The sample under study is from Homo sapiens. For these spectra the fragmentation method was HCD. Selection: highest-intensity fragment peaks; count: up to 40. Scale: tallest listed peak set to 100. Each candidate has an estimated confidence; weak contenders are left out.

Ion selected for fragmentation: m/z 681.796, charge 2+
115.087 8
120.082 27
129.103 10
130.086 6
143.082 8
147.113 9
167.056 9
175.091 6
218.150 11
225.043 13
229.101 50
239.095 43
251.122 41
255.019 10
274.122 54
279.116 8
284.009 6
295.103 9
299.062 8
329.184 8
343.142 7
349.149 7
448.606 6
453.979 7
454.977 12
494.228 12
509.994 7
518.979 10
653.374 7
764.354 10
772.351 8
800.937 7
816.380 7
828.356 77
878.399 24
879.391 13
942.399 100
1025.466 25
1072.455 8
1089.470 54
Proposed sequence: AAMFNGNYM(+15.99)EAK
Confidence: high, 99%
PTMs: oxidation on M9 | Formula: C58H87N15O19S2 | Monoisotopic mass: 1361.5744 Da | Intensity explained: 65% | Cleavages seen: 7 of 11 | Source protein: Rho-related BTB domain-containing protein 3 (RHOBTB3, O94955) | Species: Homo sapiens
Peak annotations: [(147.113, "y1"), (218.150, "y2"), (494.228, "y4"), (828.356, "y7"), (942.399, "y8"), (1089.470, "y9"), (143.082, "b2"), (274.122, "b3"), (129.103, "y1-H2O"), (130.086, "y1-NH3"), (329.184, "y3-H2O"), (764.354, "y7-CH4SO"), (878.399, "y8-CH4SO"), (1025.466, "y9-CH4SO"), (115.087, "a2"), (251.122, "internal MF-CO"), (279.116, "internal MF"), (120.082, "immonium F")]